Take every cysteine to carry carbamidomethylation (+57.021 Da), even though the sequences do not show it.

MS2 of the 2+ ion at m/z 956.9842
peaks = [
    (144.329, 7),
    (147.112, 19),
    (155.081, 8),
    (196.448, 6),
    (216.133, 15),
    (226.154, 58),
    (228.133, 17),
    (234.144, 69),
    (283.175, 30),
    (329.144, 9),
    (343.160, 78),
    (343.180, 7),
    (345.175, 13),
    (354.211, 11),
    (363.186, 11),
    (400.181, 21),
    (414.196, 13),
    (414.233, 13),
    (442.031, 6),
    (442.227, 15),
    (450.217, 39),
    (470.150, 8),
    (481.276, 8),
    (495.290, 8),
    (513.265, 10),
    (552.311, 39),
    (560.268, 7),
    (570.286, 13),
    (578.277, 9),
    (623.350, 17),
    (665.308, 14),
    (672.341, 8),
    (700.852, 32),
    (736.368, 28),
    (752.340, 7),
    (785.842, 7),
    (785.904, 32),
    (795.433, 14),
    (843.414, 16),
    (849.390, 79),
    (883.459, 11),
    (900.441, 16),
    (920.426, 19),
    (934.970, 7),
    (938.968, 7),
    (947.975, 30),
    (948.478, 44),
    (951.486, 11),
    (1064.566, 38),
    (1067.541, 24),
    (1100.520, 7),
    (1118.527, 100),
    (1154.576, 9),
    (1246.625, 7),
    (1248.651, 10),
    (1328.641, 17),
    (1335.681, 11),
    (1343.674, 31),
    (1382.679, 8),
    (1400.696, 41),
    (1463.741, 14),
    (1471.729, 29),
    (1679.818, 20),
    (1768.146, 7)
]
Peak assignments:
147.112  y1
234.144  y2
363.186  y3
450.217  y4
578.277  y5
665.308  y6
752.340  y7
849.390  y8
920.426  y9
1118.527  y11
1246.625  y12
1343.674  y13
672.341  y13 2+
1400.696  y14
700.852  y14 2+
1471.729  y15
736.368  y15 2+
785.904  y16 2+
843.414  y17 2+
900.441  y18 2+
228.133  b2
343.160  b3
442.227  b4
513.265  b5
570.286  b6
795.433  b8
1064.566  b11
1248.651  b13
1335.681  b14
1463.741  b15
1679.818  b17
216.133  y2-H2O
345.175  y3-H2O
560.268  y5-H2O
1100.520  y11-H2O
1382.679  y14-H2O
414.233  a4
947.975  p-H2O 2+
155.081  internal GP
226.154  internal PK
283.175  internal GPK
329.144  internal NDV
354.211  internal AGPK
400.181  internal NDVA
495.290  internal PKPTA
948.478  p-H2O 2+ isotope
Rank 1: LNDVAGPKPTAPSSQSESK
Confidence: confident
Modifications: none | Calculated monoisotopic mass: 1911.9538 Da | Mass error: +0.0 ppm | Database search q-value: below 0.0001 | Precursor neutral mass: 1911.954 Da | Residues the ladder does not order: P9-T10

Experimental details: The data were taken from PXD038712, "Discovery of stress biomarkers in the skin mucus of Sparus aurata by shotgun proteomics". The sample comes from Sparus aurata. Experimental condition: material: skin mucus; treatment: hypoxia. Enzymatic digestion was performed using trypsin. Data were collected on Q Exactive.